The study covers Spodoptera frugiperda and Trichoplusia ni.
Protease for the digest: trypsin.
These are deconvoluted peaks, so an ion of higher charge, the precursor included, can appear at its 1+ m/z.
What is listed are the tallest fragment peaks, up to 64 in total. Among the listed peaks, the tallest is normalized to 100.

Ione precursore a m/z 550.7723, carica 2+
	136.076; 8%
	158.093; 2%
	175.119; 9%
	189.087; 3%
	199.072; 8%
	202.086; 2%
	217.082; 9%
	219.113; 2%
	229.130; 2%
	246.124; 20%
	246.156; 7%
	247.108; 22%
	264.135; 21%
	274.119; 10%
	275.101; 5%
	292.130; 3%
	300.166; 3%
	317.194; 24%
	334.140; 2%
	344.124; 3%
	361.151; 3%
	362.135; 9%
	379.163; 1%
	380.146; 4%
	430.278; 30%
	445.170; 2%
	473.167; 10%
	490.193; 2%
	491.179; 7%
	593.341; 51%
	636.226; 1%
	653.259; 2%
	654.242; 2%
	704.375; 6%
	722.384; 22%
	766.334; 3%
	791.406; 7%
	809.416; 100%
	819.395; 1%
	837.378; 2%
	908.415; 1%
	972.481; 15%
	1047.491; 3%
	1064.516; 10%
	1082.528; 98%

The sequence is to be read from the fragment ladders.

The 2+ precursor at m/z 550.7723 corresponds to a neutral mass of 1099.530 Da.

The y series is read from the C-terminus and starts from water plus a proton (19.018):
y1 175.119: +156.101 = R
y2 246.156: +71.037 = A
y3 317.194: +71.038 = A
y4 430.278: +113.084 = L/I
y5 593.341: +163.063 = Y
y6 722.384: +129.043 = E
y7 809.416: +87.032 = S
y8 972.481: +163.065 = Y
Spacing between the final y ion and MH+: 128.06 = Q

b-ion ladder, read starting at the N-terminus, from a single proton (1.007):
b2 292.130: +291.123 = a gap that fits Q + Y (order open)
b3 379.163: +87.033 = S

Sequence matched: QYSEYLAAR (theoretical mass 1099.530 Da). The mass differences alone cannot distinguish L from I.

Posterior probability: 0.99
Identified fragments:
| m/z | ion |
|---|---|
| 809.416 | y7 |
| 593.341 | y5 |
| 430.278 | y4 |
| 317.194 | y3 |
| 722.384 | y6 |
| 264.135 | a2 |
| 972.481 | y8 |
| 274.119 | b2-H2O |
| 175.119 | y1 |
| 362.135 | b3-NH3 |
| 217.082 | int. SE |
| 136.076 | immonium Y |
| 199.072 | int. SE-H2O |
| 491.179 | b4-NH3 |
| 246.156 | y2 |
| 791.406 | y7-H2O |
| 704.375 | y6-H2O |
| 275.101 | b2-NH3 |
| 380.146 | int. YSE |
| 292.130 | b2 |
| 189.087 | int. SE-CO |
| 766.334 | b6-H2O |
| 300.166 | y3-NH3 |
| 361.151 | b3-H2O |
| 490.193 | b4-H2O |
| 837.378 | b7-H2O |
| 653.259 | b5-H2O |
| 654.242 | b5-NH3 |
| 229.130 | y2-NH3 |
| 158.093 | y1-NH3 |
| 379.163 | b3 |
| 908.415 | b8-H2O |